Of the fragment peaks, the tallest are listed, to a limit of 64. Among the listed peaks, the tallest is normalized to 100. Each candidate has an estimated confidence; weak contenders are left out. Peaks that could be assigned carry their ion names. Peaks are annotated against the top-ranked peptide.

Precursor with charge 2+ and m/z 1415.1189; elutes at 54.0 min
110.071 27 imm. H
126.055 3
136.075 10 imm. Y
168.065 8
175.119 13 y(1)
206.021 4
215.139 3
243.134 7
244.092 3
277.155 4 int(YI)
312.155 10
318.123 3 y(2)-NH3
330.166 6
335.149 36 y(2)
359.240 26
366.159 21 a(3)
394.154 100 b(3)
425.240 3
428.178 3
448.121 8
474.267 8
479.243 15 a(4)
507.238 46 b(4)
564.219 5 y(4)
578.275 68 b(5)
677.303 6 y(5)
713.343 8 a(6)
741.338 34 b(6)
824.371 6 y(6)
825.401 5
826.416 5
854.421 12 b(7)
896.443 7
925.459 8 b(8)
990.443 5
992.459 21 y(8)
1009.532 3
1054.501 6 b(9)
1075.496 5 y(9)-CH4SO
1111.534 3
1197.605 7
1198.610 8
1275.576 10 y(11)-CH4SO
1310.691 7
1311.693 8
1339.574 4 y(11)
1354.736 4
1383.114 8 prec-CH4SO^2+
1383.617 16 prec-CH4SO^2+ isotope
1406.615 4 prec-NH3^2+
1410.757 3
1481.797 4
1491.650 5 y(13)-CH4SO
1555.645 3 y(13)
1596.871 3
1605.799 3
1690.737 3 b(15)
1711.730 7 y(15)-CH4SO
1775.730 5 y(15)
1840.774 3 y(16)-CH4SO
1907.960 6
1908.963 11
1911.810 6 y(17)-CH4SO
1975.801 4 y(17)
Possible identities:
1. C[Pyro-carbamidomethyl]IHIAYIAEGYTDAEM[Oxidation]PAFLNDC[Carbamidomethyl]R	0.70
Precursor neutral mass: 2828.223 Da

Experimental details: In terms of species, the sample is from Prevotella intermedia ATCC 25611 = DSM 20706. Enzymatic digestion was performed using trypsin. Note that the instrument was Orbitrap Fusion Lumos.